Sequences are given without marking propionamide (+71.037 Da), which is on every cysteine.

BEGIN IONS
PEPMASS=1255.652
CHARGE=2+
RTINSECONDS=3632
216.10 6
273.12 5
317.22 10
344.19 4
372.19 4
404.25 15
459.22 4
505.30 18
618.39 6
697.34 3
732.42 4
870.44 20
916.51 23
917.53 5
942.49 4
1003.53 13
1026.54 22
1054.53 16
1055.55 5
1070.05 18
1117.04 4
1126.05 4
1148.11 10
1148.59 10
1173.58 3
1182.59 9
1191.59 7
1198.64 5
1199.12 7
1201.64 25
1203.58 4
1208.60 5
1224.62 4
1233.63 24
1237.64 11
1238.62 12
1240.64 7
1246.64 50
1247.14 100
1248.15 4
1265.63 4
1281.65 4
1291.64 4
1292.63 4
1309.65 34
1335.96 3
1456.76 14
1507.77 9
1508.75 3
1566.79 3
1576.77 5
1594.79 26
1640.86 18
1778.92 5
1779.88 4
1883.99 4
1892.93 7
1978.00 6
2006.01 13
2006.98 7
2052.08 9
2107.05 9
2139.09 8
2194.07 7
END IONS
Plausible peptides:
* NTGVSPASRPSPGTPTSPSNLTSGLK [confident]
Share of listed intensity explained: 84%
Organism: Homo sapiens
Measured neutral mass: 2509.289 Da
Matched peaks: 216.10 is b2 | 273.12 is b3 | 317.22 is y3 | 344.19 is a4 | 372.19 is b4 | 404.25 is y4 | 459.22 is b5 | 505.30 is y5 | 618.39 is y6 | 732.42 is y7 | 870.44 is b9 | 916.51 is y9 | 942.49 is y19²⁺ | 1003.53 is y10 | 1026.54 is y21²⁺ | 1054.53 is b11 | 1070.05 is y22²⁺ | 1117.04 is b24-H2O²⁺ | 1126.05 is b24²⁺ | 1148.11 is y24²⁺ | 1173.58 is b25-H2O²⁺ | 1182.59 is b25²⁺ | 1191.59 is b13-NH3 | 1198.64 is y25²⁺ | 1201.64 is y12 | 1208.60 is b13 | 1246.64 is prec-H2O²⁺ | 1247.14 is prec-NH3²⁺ | 1281.65 is a14 | 1291.64 is b14-H2O | 1292.63 is b14-NH3 | 1309.65 is b14 | 1456.76 is y15 | 1507.77 is b16 | 1566.79 is a17 | 1576.77 is b17-H2O | 1594.79 is b17 | 1640.86 is y17 | 1778.92 is y18-H2O | 1883.99 is y19 | 1892.93 is b20 | 1978.00 is a21 | 2006.01 is b21 | 2052.08 is y21 | 2107.05 is b22 | 2139.09 is y22 | 2194.07 is b23

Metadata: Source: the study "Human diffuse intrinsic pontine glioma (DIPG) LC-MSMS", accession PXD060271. Sample: Homo sapiens. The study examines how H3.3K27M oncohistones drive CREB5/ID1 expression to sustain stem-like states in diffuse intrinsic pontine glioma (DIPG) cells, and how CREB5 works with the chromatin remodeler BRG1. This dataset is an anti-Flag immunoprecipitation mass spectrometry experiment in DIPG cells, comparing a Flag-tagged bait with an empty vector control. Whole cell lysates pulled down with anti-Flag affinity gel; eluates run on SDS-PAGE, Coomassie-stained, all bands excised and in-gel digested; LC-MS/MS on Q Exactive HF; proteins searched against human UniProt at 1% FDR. Enzymatic digestion was performed using trypsin. For these measurements the instrument was Q Exactive HF and fragmentation was done by HCD.